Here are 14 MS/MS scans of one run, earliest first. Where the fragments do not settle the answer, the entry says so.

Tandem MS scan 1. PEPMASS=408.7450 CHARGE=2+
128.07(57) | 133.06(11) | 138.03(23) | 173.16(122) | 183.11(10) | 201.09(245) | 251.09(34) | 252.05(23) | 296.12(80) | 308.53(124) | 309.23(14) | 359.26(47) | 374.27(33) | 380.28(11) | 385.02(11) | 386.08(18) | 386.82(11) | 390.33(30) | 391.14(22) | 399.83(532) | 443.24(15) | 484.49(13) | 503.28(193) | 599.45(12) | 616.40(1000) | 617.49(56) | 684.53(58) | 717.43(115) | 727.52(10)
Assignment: VTIEKIN
How sure: very high
Close rivals: none
Peaks accounted for: 133.06 is y1 | 173.16 is a2 | 183.11 is b2-H2O | 201.09 is b2 | 296.12 is b3-H2O | 308.53 is y5 2+ | 359.26 is y6 2+ | 374.27 is y3 | 399.83 is p-H2O 2+ | 443.24 is b4 | 503.28 is y4 | 616.40 is y5 | 617.49 is y5 isotope | 684.53 is b6 | 717.43 is y6

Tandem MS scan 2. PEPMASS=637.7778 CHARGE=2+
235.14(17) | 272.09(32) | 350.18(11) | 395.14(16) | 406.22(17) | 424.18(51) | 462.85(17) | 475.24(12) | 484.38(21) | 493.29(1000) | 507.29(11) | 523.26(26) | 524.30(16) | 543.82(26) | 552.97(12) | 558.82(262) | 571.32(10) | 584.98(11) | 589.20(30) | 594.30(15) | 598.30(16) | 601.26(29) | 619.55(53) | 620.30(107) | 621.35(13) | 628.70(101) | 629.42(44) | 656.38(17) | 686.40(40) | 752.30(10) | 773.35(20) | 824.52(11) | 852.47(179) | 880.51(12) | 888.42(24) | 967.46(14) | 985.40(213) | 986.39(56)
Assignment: GTMPN(deam)SYGAYGR
How sure: very high
Close rivals: none
Peaks accounted for: 272.09 is b3-H2O | 493.29 is y9 2+ | 523.26 is y5 | 558.82 is y10 2+ | 589.20 is b6 | 628.70 is p-H2O 2+ | 686.40 is y6 | 752.30 is b7 | 888.42 is y8 | 985.40 is y9 | 986.39 is y9 isotope

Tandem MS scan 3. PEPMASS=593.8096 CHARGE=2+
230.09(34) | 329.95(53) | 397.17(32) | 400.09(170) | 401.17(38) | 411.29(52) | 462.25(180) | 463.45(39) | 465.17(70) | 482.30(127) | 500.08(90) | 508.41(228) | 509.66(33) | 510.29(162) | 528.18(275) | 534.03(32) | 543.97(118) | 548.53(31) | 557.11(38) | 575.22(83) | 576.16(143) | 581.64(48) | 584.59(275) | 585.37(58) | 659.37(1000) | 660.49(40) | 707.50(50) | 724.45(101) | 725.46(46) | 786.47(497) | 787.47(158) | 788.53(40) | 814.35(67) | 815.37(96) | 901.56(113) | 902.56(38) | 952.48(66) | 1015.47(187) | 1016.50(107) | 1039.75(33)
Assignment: VANDPNIDLSK at M+1
How sure: very high
Close rivals: none
Peaks accounted for: 400.09 is b4 | 401.17 is b4 isotope | 462.25 is y4 | 508.41 is y9 2+ | 543.97 is y10 2+ | 575.22 is y5 | 584.59 is p-H2O 2+ | 707.50 is b7-NH3 | 724.45 is b7 | 725.46 is b7 isotope | 786.47 is y7 | 787.47 is y7 isotope | 901.56 is y8 | 902.56 is y8 isotope | 952.48 is b9 | 1015.47 is y9 | 1016.50 is y9 isotope | 1039.75 is b10

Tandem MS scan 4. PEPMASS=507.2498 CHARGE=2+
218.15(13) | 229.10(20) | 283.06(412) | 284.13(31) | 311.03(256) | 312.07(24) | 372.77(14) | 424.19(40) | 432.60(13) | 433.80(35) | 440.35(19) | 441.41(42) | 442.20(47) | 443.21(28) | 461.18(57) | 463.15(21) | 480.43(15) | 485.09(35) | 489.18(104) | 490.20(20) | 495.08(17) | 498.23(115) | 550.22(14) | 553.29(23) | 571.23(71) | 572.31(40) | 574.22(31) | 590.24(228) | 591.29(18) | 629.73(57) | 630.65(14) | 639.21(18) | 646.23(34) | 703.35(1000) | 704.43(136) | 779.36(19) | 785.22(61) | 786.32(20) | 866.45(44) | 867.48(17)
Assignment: FYIENEAK
How sure: very high
Close rivals: none
Peaks accounted for: 218.15 is y2 | 283.06 is a2 | 311.03 is b2 | 424.19 is b3 | 433.80 is y7 2+ | 461.18 is y4 | 498.23 is p-H2O 2+ | 553.29 is b4 | 590.24 is y5 | 591.29 is y5 isotope | 703.35 is y6 | 704.43 is y6 isotope | 866.45 is y7

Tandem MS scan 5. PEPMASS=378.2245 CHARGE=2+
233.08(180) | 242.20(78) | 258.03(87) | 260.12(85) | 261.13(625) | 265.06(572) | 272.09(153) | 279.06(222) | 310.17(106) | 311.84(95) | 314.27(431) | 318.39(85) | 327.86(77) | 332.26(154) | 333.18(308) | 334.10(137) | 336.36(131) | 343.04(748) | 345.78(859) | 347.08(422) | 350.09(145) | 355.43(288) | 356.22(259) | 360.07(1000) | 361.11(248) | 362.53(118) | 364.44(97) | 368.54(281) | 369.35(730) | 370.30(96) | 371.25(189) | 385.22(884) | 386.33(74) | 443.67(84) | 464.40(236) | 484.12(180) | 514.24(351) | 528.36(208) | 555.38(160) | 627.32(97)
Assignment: AGIELPR
How sure: very high
Close rivals: none
Peaks accounted for: 242.20 is b3 | 272.09 is y2 | 314.27 is y5 2+ | 369.35 is p-H2O 2+ | 371.25 is b4 | 385.22 is y3 | 386.33 is y3 isotope | 514.24 is y4 | 627.32 is y5

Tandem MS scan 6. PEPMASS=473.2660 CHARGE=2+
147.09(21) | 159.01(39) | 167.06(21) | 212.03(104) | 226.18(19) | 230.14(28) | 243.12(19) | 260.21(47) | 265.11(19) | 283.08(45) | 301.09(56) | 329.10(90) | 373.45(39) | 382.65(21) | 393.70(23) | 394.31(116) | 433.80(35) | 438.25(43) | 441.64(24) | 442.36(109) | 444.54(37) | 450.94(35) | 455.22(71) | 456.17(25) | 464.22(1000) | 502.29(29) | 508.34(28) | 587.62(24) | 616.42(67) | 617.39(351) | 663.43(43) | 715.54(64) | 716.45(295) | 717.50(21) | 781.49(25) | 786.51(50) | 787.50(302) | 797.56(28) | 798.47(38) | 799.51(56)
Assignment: GTAVN(deam)ELIK
How sure: very high
Close rivals: none
Peaks accounted for: 147.09 is y1 | 159.01 is b2 | 212.03 is b3-H2O | 230.14 is b3 | 243.12 is y2-NH3 | 260.21 is y2 | 329.10 is b4 | 373.45 is y3 | 394.31 is y7 2+ | 464.22 is p-H2O 2+ | 502.29 is y4 | 617.39 is y5 | 716.45 is y6 | 717.50 is y6 isotope | 781.49 is b8-H2O | 787.50 is y7 | 799.51 is b8

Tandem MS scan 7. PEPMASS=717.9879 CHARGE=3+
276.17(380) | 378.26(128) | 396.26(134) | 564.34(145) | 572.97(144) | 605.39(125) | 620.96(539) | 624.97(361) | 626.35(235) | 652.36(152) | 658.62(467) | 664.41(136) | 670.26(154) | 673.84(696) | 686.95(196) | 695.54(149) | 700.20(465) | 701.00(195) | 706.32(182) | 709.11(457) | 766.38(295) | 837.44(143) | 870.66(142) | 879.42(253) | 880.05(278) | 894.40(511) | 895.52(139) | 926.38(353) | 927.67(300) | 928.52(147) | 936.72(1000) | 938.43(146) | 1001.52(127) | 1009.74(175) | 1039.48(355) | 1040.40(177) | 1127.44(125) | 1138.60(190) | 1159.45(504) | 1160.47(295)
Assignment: AGGGTNNEDDLTLGGKEQNFD
How sure: high
Close rivals: none
Peaks accounted for: 564.34 is b12-H2O 2+ | 620.96 is b13-H2O 2+ | 652.36 is y5 | 658.62 is b14 2+ | 686.95 is b15 2+ | 837.44 is y7 | 870.66 is b18-H2O 2+ | 879.42 is b18 2+ | 894.40 is y8 | 895.52 is y8 isotope | 927.67 is b19-H2O 2+ | 936.72 is b19 2+ | 1127.44 is b12-H2O

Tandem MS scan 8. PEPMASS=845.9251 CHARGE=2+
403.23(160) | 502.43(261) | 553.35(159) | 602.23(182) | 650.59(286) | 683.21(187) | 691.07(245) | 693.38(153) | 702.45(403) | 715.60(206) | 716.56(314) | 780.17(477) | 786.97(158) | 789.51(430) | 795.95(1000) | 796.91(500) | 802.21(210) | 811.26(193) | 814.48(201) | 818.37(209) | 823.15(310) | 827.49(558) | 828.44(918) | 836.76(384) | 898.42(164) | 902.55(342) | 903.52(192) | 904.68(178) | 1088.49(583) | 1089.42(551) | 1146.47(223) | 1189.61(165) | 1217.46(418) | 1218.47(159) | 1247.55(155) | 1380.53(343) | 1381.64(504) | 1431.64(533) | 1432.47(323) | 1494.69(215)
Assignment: VPLYEGENSAQ(deam)VLDR
How sure: high
Close rivals: none
Peaks accounted for: 403.23 is y3 | 502.43 is y4 | 602.23 is b5 | 702.45 is y6 | 789.51 is y7 | 836.76 is p-H2O 2+ | 902.55 is b8 | 1189.61 is b11 | 1381.64 is y12 | 1494.69 is y13

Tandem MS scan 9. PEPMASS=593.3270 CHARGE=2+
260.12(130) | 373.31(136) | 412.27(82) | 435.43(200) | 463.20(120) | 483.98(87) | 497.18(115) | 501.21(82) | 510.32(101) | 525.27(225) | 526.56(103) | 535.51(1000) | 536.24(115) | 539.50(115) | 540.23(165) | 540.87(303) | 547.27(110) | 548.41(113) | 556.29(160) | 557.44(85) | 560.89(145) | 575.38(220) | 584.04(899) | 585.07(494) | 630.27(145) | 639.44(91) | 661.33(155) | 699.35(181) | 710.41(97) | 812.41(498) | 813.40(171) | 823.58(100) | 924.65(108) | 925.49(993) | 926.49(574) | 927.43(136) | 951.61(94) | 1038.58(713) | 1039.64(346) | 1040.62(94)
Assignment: VQAIINALQES
How sure: high
Close rivals: none
Peaks accounted for: 412.27 is b4 | 525.27 is b5 | 547.27 is y5 | 584.04 is p-H2O 2+ | 639.44 is b6 | 661.33 is y6 | 710.41 is b7 | 823.58 is b8 | 951.61 is b9

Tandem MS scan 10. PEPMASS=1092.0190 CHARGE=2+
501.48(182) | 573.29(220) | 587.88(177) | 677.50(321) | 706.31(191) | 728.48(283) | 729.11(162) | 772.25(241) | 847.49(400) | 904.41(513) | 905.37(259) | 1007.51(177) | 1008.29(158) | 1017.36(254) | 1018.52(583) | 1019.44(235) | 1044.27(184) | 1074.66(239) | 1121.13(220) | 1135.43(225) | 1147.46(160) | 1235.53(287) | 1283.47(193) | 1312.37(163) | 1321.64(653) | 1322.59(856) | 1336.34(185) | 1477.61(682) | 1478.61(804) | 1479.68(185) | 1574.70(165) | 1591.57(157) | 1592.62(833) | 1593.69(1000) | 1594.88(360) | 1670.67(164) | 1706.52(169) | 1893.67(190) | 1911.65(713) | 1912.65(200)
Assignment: FNTNIN(deam)GVSTDN(deam)GGLYIEPR
How sure: moderate
Close rivals: FN(deam)TNINGVSTDN(deam)GGLYIEPR (very low); FN(deam)TNIN(deam)GVSTDNGGLYIEPR (very low)
Peaks accounted for (best match): 573.29 is b5-NH3 | 677.50 is y5 | 847.49 is y7 | 904.41 is y8 | 905.37 is y8 isotope | 1018.52 is y19 2+ | 1019.44 is y9 | 1147.46 is b11-NH3 | 1235.53 is y11 | 1322.59 is y12 | 1478.61 is y14 | 1479.68 is y14 isotope | 1593.69 is y15 | 1594.88 is y15 isotope | 1911.65 is b18 | 1912.65 is b18 isotope

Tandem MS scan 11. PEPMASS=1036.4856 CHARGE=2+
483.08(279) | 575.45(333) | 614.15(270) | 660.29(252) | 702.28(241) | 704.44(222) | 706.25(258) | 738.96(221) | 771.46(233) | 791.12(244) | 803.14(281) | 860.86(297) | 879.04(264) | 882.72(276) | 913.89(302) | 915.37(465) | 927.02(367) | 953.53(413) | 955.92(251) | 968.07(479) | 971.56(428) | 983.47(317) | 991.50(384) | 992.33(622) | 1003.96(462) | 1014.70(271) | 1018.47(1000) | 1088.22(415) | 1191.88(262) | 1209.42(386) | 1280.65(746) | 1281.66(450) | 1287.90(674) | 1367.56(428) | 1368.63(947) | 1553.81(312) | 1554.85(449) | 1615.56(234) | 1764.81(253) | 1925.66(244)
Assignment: SGSNTAWSPQGM(ox)IYEGLTR at M+1
How sure: low
Close rivals: none
Peaks accounted for: 575.45 is y5 | 704.44 is b7 | 791.12 is b8 | 992.33 is y18 2+ | 1280.65 is y11 | 1281.66 is y11 isotope | 1367.56 is y12 | 1553.81 is y13

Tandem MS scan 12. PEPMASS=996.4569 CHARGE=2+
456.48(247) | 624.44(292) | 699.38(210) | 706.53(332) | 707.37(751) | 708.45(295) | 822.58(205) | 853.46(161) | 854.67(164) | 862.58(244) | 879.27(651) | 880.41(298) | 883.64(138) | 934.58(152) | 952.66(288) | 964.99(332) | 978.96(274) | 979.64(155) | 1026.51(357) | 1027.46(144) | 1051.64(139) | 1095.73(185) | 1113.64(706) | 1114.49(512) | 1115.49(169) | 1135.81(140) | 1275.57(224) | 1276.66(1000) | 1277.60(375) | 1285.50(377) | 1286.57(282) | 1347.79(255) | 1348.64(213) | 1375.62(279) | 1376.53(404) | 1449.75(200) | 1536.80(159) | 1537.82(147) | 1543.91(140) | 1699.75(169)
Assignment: LNEM(ox)IVYSFGDPSN(deam)NFK
How sure: low
Close rivals: LNEM(ox)IVYSFGDPSNN(deam)FK (low)
Peaks accounted for (best match): 699.38 is b6-NH3 | 707.37 is y6 | 708.45 is y6 isotope | 822.58 is y7 | 862.58 is b7-NH3 | 879.27 is y8 or b7 | 1026.51 is y9 | 1027.46 is y9 isotope | 1113.64 is y10 or b9 | 1276.66 is y11 | 1277.60 is y11 isotope | 1285.50 is b11 | 1286.57 is b11 isotope | 1375.62 is y12

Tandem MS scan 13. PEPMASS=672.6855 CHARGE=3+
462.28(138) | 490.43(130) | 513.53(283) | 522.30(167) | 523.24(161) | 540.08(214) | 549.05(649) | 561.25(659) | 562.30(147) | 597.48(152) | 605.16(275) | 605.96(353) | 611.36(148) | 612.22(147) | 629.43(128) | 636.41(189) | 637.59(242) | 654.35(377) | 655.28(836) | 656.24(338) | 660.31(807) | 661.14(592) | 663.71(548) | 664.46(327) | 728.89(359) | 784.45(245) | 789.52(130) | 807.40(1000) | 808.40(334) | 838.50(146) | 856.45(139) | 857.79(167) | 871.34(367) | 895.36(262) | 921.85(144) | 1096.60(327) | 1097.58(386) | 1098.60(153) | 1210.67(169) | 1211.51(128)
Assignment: PATITNEQLGALFVEEQR
How sure: low
Close rivals: none
Peaks accounted for: 513.53 is b10 2+ | 549.05 is b11 2+ | 561.25 is y4 | 562.30 is y4 isotope | 605.16 is b12 2+ | 636.41 is y11-H2O 2+ | 660.31 is y5 | 728.89 is b14 2+ | 807.40 is y6 | 808.40 is y6 isotope | 838.50 is b8-NH3 | 857.79 is b16 2+ | 921.85 is b17 2+ | 1096.60 is b11

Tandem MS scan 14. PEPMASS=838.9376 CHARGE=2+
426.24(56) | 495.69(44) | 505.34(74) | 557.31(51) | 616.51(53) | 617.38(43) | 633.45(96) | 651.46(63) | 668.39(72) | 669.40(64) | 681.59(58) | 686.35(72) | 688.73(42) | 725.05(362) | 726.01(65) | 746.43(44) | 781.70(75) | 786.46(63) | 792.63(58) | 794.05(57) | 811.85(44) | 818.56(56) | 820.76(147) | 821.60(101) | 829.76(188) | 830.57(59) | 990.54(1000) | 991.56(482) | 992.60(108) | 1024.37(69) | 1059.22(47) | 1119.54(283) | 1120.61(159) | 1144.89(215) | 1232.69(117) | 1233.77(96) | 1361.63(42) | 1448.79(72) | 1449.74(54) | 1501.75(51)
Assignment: NLSELEPFIQSKDR at M+1
How sure: very high
Close rivals: none
Peaks accounted for: 426.24 is b4-H2O | 505.34 is y4 | 557.31 is b5 | 633.45 is y5 | 668.39 is b6-H2O | 681.59 is y11 2+ | 686.35 is b6 | 725.05 is y12 2+ | 746.43 is y6 | 829.76 is p-H2O 2+ | 990.54 is y8 | 991.56 is y8 isotope | 1119.54 is y9 | 1120.61 is y9 isotope | 1232.69 is y10 | 1233.77 is y10 isotope | 1361.63 is y11 | 1448.79 is y12 | 1449.74 is y12 isotope | 1501.75 is b13

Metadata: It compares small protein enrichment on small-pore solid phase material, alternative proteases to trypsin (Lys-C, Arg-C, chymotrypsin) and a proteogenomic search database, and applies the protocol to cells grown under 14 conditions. Recorded for this sample: organism: Bacillus subtilis; strain: 168 trp+; material: cells; extract: Arg-C digest; method: LTQ Orbitrap Elite, CID. Digest: trypsin. Dissociation method: CID. Fragment masses are of low resolution, good to about 0.5 m/z.